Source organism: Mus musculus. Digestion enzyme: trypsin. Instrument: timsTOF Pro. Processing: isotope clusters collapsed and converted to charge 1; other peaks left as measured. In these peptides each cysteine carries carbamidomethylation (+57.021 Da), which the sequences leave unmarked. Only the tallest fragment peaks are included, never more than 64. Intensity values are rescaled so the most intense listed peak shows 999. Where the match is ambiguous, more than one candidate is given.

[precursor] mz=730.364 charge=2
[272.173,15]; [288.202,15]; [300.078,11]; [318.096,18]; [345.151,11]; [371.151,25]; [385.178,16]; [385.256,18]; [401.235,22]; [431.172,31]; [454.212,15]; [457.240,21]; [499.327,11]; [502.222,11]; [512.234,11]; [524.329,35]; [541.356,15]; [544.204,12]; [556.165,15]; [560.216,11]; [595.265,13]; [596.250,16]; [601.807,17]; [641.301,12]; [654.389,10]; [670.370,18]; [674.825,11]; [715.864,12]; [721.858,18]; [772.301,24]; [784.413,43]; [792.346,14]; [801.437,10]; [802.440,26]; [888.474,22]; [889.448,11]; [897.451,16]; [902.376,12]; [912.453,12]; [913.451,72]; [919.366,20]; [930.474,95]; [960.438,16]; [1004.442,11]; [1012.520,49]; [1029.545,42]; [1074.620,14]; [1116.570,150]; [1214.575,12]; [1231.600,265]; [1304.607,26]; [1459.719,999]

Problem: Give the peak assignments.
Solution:
y2: 272.173
y4: 541.356
y6: 801.437
y7: 930.474
y8: 1029.545
y9: 1116.570
y10: 1231.600
b4: 431.172
b8: 919.366
y4-NH3: 524.329
y6-NH3: 784.413
y7-H2O: 912.453
y7-NH3: 913.451
y8-NH3: 1012.520
y10-NH3: 1214.575
b5-H2O: 512.234
b7-H2O: 772.301
parent-NH3++: 721.858
parent: 1459.719

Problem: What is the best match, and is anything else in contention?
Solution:
- LDDSVEMEIRPR, 0.99

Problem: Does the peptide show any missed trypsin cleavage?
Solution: Zero.

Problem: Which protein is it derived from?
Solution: Dolichyl-diphosphooligosaccharide--protein glycosyltransferase subunit 1 (Rpn1, Q91YQ5), residues 309 to 320.